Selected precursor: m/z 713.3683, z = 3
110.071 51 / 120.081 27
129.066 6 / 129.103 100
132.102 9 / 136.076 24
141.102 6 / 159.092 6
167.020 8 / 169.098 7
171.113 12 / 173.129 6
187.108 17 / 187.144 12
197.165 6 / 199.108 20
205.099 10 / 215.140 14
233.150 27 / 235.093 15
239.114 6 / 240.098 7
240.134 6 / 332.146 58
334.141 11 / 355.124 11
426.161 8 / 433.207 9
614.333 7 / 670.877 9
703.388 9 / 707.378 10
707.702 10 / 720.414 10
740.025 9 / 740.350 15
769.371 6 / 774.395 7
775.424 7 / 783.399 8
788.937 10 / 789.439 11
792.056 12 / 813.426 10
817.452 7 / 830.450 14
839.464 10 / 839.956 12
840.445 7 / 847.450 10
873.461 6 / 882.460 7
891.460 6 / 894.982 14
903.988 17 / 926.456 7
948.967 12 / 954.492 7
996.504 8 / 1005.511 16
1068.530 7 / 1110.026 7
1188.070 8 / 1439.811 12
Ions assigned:
235.093: y2 +TD
332.146: y3 +P
891.460: y15^2
948.967: y16^2 +D
1005.511: y17^2 +L
614.333: b10^2
670.877: b11^2 +L
1439.811: b12 +V
720.414: b12^2
788.937: b13^2 +H
839.464: b14^2 +T
903.988: b15^2 +E
996.504: y17-H2O^2
830.450: b14-H2O^2
894.982: b15-H2O^2
707.378: parent-H2O^3
707.702: parent-NH3^3
110.071: imm H
789.439: b13^2 M+1
Ranked matches:
#1 KLDLERETIELVHTEPTD, probability 0.99
Modified residues: none; Calculated mass: 2137.0903 Da; Precursor error: -3.4 ppm; Bond coverage: 10 of 17; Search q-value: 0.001; Protein: Twinfilin-2 (TWF2, Q6IBS0); Protein positions: 204-221; Organism: Homo sapiens; Observed mass: 2137.083 Da; Order not fixed by the main ion series: L4-E10, T17-D18

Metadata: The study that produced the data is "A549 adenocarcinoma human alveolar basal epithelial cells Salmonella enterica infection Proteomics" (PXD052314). The study's record names Escherichia coli and Homo sapiens. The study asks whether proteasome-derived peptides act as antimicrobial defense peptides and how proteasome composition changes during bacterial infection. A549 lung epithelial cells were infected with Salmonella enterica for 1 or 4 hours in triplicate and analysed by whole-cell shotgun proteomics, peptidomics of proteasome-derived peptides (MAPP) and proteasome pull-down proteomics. Conditions of this sample: strain: A549; material: cells. The peptides were analyzed without enzymatic digestion. Acquisition: HCD on Orbitrap Exploris 480.